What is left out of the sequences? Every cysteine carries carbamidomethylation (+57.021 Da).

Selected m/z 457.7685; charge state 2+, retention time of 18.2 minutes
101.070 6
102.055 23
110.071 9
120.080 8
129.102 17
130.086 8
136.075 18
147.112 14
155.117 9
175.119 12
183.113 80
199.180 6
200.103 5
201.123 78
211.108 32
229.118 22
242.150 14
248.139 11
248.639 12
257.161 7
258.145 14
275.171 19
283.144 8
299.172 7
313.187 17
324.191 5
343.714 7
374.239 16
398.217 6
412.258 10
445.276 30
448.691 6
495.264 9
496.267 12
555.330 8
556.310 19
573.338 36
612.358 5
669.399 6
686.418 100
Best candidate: [Acetyl]-SVLQAVQK
Confidence: 65%
Competing matches: [Acetyl]-SVIQAVQK (30%)
Explained peaks (top candidate): imm(Q) = 101.070, a1 = 102.055, y1-18 = 129.102, y1-17 = 130.086, y1 = 147.112, int. QA = 200.103, a2 = 201.123, b2-18 = 211.108, b2 = 229.118, int. LQ = 242.150, y2-18 = 257.161, y2-17 = 258.145, y2 = 275.171, int. QAV = 299.172, int. LQA = 313.187, b3-18 = 324.191, y6^2 = 343.714, y3 = 374.239, int. VLQA = 412.258, y4 = 445.276, y5-17 = 556.310, y5 = 573.338, y6 = 686.418

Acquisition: The sample was prepared from Homo sapiens. Enzyme used for proteolysis: trypsin. Frag. method: HCD.